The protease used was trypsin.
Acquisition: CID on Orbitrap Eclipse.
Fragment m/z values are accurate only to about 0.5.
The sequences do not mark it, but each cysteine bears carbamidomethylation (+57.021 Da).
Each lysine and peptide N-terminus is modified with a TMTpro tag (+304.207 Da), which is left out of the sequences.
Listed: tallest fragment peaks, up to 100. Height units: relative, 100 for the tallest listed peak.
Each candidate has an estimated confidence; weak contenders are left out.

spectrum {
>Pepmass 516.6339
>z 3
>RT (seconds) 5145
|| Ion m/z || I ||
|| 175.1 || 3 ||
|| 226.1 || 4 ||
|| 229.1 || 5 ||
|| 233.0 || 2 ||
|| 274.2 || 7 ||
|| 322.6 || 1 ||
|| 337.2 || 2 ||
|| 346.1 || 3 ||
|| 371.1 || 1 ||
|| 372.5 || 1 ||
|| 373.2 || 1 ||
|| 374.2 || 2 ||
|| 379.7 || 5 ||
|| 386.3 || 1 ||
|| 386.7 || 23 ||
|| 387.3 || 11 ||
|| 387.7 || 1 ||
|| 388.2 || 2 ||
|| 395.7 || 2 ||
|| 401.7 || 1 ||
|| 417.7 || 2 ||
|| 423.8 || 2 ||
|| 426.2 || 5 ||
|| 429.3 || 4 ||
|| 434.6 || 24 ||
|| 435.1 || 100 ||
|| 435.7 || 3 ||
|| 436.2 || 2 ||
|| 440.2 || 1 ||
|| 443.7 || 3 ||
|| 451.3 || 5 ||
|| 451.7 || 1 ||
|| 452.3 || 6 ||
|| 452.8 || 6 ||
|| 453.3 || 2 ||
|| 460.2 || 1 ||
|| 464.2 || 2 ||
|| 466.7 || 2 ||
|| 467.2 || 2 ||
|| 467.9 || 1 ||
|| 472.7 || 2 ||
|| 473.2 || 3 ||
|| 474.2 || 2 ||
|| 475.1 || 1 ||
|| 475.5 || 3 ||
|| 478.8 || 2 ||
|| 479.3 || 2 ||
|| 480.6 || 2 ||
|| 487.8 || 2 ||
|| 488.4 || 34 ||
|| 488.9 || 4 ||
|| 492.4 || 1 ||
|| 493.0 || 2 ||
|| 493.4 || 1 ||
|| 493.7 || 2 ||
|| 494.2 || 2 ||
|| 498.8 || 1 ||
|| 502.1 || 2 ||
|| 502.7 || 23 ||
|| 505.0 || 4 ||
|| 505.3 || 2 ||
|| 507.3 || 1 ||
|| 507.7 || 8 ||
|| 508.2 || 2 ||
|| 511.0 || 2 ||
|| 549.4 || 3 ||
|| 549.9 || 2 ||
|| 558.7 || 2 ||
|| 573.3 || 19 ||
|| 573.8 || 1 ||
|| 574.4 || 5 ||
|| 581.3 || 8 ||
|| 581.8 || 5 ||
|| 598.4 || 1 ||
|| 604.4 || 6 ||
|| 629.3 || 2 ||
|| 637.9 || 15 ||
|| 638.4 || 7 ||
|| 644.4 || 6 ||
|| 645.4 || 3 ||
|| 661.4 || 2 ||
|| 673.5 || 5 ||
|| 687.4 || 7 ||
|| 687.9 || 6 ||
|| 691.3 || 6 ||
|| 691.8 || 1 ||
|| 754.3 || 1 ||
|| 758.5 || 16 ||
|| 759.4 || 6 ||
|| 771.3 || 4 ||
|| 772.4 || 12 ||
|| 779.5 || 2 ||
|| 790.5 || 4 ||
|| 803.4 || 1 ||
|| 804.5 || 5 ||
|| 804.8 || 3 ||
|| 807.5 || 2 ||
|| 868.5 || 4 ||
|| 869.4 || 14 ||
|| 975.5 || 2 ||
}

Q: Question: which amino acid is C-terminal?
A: Arginine (R).

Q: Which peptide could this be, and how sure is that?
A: EGLSVNAWLVR 0.99

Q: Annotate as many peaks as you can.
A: 175.1 [y(1)], 274.2 [y(2)], 379.7 [y(6)++], 386.7 [b(5)-H2O++], 387.3 [y(3)], 395.7 [b(5)++], 429.3 [y(7)++], 452.8 [b(6)++], 488.4 [b(7)++], 573.3 [y(4)], 581.3 [b(8)++], 604.4 [b(3)], 637.9 [b(9)++], 644.4 [y(5)], 645.4 [y(5) 13C], 687.4 [b(10)++], 691.3 [b(4)], 758.5 [y(6)], 759.4 [y(6) 13C], 790.5 [b(5)]

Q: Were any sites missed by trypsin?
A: Count: 0.

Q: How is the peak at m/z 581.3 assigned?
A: The identity of the m/z 581.3 peak is b(8)++: the first 8 residues (EGLSVNAW), charge 2+.

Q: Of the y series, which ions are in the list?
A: y1, y2, y3, y4, y5, y6 and y7.

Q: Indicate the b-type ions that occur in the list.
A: b3, b4, b5, b6, b7, b8, b9 and b10.